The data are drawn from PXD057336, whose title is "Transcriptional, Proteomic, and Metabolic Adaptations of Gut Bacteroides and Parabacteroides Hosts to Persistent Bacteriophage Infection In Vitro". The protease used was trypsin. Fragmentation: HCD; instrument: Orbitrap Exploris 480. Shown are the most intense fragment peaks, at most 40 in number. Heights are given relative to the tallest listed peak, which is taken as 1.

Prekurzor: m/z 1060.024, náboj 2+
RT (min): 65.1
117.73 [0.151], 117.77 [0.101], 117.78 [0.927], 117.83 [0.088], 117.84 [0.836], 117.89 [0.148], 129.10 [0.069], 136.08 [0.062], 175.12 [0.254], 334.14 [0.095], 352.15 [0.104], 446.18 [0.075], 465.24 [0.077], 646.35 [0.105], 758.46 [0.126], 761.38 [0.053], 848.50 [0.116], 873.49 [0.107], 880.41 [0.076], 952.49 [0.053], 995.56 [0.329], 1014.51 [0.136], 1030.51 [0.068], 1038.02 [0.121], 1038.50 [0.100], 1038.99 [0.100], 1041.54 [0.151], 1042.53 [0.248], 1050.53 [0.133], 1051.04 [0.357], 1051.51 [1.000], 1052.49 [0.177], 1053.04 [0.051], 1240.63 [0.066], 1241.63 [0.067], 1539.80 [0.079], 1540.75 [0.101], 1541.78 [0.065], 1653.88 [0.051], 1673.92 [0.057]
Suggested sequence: RC(cam)ESVC(cam)NEVQTVGALGAIR (about even, 60%) or something else (about even, 40%)
Observed mass: 2118.033 Da
Fragment assignments: prec-NH3(2+) 1051.51, y1 175.12, b3 446.18